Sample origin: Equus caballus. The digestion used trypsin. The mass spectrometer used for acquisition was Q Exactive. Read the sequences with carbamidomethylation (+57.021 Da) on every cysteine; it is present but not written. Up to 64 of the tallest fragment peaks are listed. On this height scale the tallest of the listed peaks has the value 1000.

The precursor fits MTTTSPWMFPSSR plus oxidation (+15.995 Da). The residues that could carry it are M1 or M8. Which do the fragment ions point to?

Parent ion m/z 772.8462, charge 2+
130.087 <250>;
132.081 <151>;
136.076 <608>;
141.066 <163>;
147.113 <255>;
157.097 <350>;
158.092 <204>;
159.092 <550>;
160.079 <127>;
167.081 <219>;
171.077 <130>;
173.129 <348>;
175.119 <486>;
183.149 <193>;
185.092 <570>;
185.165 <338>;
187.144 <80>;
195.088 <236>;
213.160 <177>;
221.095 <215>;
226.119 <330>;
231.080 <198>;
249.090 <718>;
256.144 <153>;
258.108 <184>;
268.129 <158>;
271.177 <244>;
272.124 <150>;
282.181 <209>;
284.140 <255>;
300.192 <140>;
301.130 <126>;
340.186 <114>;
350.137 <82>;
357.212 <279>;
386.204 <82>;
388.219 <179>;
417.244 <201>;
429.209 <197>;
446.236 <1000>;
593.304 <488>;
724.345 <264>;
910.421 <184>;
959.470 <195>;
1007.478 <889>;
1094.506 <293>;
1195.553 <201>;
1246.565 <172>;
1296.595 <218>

Modified at M1: M(+15.99)TTTSPWMFPSSR. Modification at M1 explains b2 at 249.090, y8 at 1007.478 and y9 at 1094.506; modification at M8 does not.

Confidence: 99%
Peak identities: 158.092 [y1-NH3], 159.092 [immonium W], 175.119 [y1], 185.092 [b2-CH4SO], 221.095 [a2], 231.080 [b2-H2O], 249.090 [b2], 256.144 [int PW-CO], 272.124 [int PSS], 284.140 [int PW], 350.137 [b3], 429.209 [y4-NH3], 446.236 [y4], 593.304 [y5], 724.345 [y6], 910.421 [y7], 1007.478 [y8], 1094.506 [y9], 1195.553 [y10], 1296.595 [y11]